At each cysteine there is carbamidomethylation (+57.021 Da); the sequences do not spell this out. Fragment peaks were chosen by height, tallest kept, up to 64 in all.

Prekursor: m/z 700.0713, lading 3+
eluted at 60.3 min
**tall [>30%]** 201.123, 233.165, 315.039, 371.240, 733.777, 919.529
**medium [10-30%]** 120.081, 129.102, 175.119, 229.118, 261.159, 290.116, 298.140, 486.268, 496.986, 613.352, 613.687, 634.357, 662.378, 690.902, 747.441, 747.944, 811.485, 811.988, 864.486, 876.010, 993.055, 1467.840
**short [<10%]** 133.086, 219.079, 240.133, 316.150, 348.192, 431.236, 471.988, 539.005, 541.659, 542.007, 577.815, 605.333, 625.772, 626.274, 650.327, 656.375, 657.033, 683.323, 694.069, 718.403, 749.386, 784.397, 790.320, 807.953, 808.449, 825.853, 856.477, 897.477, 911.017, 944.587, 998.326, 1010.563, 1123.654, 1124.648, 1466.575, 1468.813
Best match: IFSEKLLLLLNRGDDPVR
Conf.: near certain, 99%
Modified residues: none
Monoisotopic mass: 2097.1946 Da
Matched intensity: 60%
Organism: Homo sapiens
Neutral mass: 2097.192 Da
Fragment annotation: 175.119 is y1, 371.240 is y3, 486.268 is y4, 577.815 is y10^2+, 634.357 is y11^2+, 690.902 is y12^2+, 747.441 is y13^2+, 811.485 is y14^2+, 876.010 is y15^2+, 919.529 is y16^2+, 613.352 is y16^3+, 993.055 is y17^2+, 662.378 is y17^3+, 261.159 is b2, 348.192 is b3, 605.333 is b5, 718.403 is b6, 944.587 is b8, 864.486 is b15^2+, 911.017 is y16-NH3^2+, 233.165 is a2, 694.069 is p-H2O^3+, 120.081 is Imm-F, 613.687 is y16^3+ M+1, 747.944 is y13^2+ M+1, 811.988 is y14^2+ M+1

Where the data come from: Species: Homo sapiens. Digestion was done with trypsin. Fragmented by HCD.